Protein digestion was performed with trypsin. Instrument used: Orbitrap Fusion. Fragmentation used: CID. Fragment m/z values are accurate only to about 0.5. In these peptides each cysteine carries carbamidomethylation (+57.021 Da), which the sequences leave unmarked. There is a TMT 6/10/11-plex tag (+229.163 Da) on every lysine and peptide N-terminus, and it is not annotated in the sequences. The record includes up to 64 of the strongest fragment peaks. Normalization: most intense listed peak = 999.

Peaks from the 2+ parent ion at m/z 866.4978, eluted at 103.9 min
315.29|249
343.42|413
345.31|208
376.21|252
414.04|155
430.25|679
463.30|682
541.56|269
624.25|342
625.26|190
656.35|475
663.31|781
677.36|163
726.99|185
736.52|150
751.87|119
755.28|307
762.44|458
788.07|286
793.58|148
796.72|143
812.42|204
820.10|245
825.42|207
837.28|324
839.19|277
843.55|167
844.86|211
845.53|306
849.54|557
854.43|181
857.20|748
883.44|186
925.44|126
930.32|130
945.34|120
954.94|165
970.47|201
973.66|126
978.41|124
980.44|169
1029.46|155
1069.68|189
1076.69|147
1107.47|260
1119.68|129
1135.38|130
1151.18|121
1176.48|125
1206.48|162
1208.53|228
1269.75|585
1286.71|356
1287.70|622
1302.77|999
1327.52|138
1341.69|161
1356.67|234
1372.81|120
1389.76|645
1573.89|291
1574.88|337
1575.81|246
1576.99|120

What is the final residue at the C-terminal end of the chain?
It is lysine (K).

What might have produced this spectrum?
#1 LSPEVQSVAESK (confidence 99%)

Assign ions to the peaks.
a1 315.29, b1 343.42, y1 376.21, b2 430.25, y2 463.30, b4 656.35, y4 663.31, b5 755.28, y5 762.44, y6 849.54, parent-H2O 2+ 857.20, b6 883.44, b7 970.47, b8 1069.68, y8 1076.69, b10 1269.75, y10 1302.77, b11 1356.67, y11 1389.76

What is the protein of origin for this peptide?
Rho GTPase-activating protein 21 (ARHGAP21, Q5T5U3), residues 1604 to 1615.

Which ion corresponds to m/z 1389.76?
Ion: y11. m/z: 1389.76. Corresponds to the last 11 residues (SPEVQSVAESK), charge 1+.

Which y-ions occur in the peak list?
y1, y2, y4, y5, y6, y8, y10 and y11.